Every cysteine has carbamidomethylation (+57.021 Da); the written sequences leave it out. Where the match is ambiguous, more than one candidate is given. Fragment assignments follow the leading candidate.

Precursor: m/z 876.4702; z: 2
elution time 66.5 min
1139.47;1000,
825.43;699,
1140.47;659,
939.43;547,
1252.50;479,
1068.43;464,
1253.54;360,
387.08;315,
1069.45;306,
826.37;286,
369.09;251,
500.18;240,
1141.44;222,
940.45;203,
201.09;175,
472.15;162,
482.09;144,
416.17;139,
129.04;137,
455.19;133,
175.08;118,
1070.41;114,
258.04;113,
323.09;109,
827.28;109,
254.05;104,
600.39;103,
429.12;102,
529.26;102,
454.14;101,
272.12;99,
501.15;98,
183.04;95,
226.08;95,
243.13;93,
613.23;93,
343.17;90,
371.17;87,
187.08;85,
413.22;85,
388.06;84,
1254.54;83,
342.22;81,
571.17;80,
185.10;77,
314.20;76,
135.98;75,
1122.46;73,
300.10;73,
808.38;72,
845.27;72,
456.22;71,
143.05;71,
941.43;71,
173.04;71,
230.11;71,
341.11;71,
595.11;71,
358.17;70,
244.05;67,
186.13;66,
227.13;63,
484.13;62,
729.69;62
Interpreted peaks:
| m/z | ion |
|---|---|
| 1139.47 | y10 |
| 825.43 | y7 |
| 1140.47 | y10 isotope |
| 939.43 | y8 |
| 1252.50 | y11 |
| 1068.43 | y9 |
| 1253.54 | y11 isotope |
| 387.08 | b4 |
| 1069.45 | y9 isotope |
| 826.37 | y7 isotope |
| 369.09 | b4-H2O |
| 500.18 | b5 |
| 940.45 | y8 isotope |
| 201.09 | b2 |
| 472.15 | a5 |
| 482.09 | b5-H2O |
| 416.17 | y3 |
| 175.08 | y1 |
| 254.05 | b3-H2O |
| 600.39 | y5 |
| 529.26 | y4 |
| 272.12 | b3 |
| 501.15 | b5 isotope |
| 183.04 | b2-H2O |
| 613.23 | b6 |
| 388.06 | b4 isotope |
| 1122.46 | y10-NH3 |
| 808.38 | y7-NH3 |
| 173.04 | a2 |
| 595.11 | b6-H2O |
Assignment: EAADIIAENPQAIQLR
Estimated probability: 0.50
Alternative assignments: EAADIIAENPQALQLR (confidence 0.50)
The sequence fits with Ile and with Leu.
Precursor neutral mass: 1750.926 Da

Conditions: Origin (species): Exaiptasia diaphana. The study asks how the identity of the dinoflagellate symbiont (native Breviolum minutum versus non-native Symbiodinium microadriaticum or Durusdinium trenchii) shapes the host proteome and metabolome response of the anemone Aiptasia to heat stress. Inoculated anemones were kept at control temperature or ramped to 32 °C, with 5 replicate jars per symbiont and temperature, and the host fraction was analysed. Conditions of this sample: material: host tissue fraction (symbionts removed). Proteins were proteolysed with trypsin. Spectra were recorded on Orbitrap Fusion Lumos using HCD fragmentation. Fragments were measured at unit resolution, so match them within 0.5 m/z.